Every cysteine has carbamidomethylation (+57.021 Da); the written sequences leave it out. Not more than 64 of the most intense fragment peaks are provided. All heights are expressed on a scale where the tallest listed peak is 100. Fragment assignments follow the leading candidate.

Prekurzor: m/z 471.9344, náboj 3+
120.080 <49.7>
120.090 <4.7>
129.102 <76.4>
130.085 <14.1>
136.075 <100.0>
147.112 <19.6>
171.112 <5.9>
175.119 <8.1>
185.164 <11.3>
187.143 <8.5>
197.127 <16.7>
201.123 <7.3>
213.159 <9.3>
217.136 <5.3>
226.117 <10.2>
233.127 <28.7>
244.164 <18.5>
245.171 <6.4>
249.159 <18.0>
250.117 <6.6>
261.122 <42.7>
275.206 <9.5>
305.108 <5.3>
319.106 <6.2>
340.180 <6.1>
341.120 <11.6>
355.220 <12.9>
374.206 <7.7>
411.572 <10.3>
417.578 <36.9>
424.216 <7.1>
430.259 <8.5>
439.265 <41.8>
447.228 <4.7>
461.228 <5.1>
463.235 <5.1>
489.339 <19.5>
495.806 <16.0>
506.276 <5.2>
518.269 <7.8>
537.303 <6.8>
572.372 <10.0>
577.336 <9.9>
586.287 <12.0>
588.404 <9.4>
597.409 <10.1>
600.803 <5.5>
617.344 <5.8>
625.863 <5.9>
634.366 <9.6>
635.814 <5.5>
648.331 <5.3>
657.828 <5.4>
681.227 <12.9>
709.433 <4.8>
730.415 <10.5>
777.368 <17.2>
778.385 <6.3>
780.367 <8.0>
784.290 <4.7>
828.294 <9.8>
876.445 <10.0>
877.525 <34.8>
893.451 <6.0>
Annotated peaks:
| m/z | ion |
|---|---|
| 147.112 | y1 +K |
| 244.164 | y2 +P |
| 572.372 | y5 +VTK |
| 709.433 | y6 +H |
| 355.220 | y6++ |
| 877.525 | y8 +PA |
| 439.265 | y8++ |
| 495.806 | y9++ +I |
| 577.336 | y10++ +Y |
| 625.863 | y11++ +P |
| 417.578 | y11+++ |
| 261.122 | b2 +YP |
| 129.102 | y1-H2O |
| 130.085 | y1-NH3 |
| 430.259 | y8-H2O++ |
| 617.344 | y11-NH3++ |
| 233.127 | a2 |
| 201.123 | VT internal |
| 374.206 | PYI internal |
| 634.366 | PAHVTK internal |
| 136.075 | Imm-Y |
Best hit: YPYIPAHVTKPK
Certainty: confident, 99%
Precursor error: -0.2 ppm | Share of listed intensity explained: 56% | Backbone bonds with an ion: 8 of 11 | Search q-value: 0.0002 | Organism: Caenorhabditis elegans | Residues the ladder does not order: P5-A6, V8-K10

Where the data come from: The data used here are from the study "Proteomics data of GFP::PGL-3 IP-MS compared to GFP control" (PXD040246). The sample was sourced from Caenorhabditis elegans. Experimental condition: material: embryos; treatment: heat stress (26 °C); extract: GFP-Trap immunoprecipitation. The peptides result from digestion with trypsin. The instrument was Orbitrap Exploris 480, and the fragmentation method was HCD.